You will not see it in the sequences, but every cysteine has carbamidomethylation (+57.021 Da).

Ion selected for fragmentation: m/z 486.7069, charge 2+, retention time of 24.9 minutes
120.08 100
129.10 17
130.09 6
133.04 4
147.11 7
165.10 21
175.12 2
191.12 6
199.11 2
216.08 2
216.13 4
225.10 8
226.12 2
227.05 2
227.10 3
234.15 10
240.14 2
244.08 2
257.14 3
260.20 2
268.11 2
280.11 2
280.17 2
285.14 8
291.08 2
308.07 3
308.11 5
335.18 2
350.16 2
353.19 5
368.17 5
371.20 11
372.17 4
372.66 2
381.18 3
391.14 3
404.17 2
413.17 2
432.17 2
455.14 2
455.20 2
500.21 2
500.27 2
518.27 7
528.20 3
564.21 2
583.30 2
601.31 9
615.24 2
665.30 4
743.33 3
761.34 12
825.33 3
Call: FCM[Oxidation]FHSK (99%)
Modifications: oxidation on M3; Formula: C43H61N11O11S2; Matched intensity: 75%
Identified fragments:
imm. F: 120.08
y1-H2O: 129.10
y1-NH3: 130.09
imm. C(cam): 133.04
y1: 147.11
y2-H2O: 216.13
internal-HS: 225.10
y2: 234.15
internal-FH-CO: 257.14
a2: 280.11
internal-FH: 285.14
internal-CM[Oxidation]: 308.07
b2: 308.11
y3-H2O: 353.19
y3: 371.20
internal-FHS: 372.17
y6-CH4SO++: 381.18
b3-CH4SO: 391.14
y6-H2O++: 404.17
y6++: 413.17
internal-M[Oxidation]FH: 432.17
b3: 455.14
y4: 518.27
y5-CH4SO: 601.31
y5: 665.30
y6-CH4SO: 761.34
y6: 825.33

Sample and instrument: Protein cleavage by trypsin. Mass spectrometer used: Q Exactive.